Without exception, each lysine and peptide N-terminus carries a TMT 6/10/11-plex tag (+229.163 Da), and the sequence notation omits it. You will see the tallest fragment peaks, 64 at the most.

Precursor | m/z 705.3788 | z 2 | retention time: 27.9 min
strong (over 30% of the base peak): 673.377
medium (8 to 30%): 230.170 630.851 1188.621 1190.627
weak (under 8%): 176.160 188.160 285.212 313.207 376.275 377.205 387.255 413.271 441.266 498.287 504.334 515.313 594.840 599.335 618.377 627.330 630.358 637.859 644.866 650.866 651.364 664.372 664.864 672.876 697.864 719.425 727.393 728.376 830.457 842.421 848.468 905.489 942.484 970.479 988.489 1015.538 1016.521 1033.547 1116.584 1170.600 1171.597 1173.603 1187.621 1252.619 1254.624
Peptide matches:
  M[Oxidation]QGETNQK [fairly high, 90%]
Modifications: oxidation on M1
Calculated monoisotopic mass: 1408.7386 Da
Precursor error: +3.1 ppm
Explained intensity: 59%
Bonds covered: 7 of 7
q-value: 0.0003
Precursor neutral mass: 1408.743 Da
Ions assigned: intact tag (230.170); y(1) (376.275); b(1) (377.205); b(2)-CH4SO (441.266); b(3)-CH4SO (498.287); y(2) (504.334); y(3) (618.377); b(4)-CH4SO (627.330); precursor-CH4SO 2+ (673.377); y(4) (719.425); b(5)-CH4SO (728.376); y(5)-H2O (830.457); b(6)-CH4SO (842.421); y(5) (848.468); y(6) (905.489); b(7)-CH4SO (970.479); y(7)-H2O (1015.538); y(7)-NH3 (1016.521); y(7) (1033.547)

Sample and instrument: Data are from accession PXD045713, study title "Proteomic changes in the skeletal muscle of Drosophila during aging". The specimen is from Drosophila melanogaster. The sample: run type: fraction series; strain: w1118; material: thorax (skeletal muscle), male; mixed conditions: age 1 week and 8 weeks; fraction: 13. Protein digestion was performed with trypsin. The measurements used Orbitrap Fusion as the mass spectrometer and HCD for fragmentation.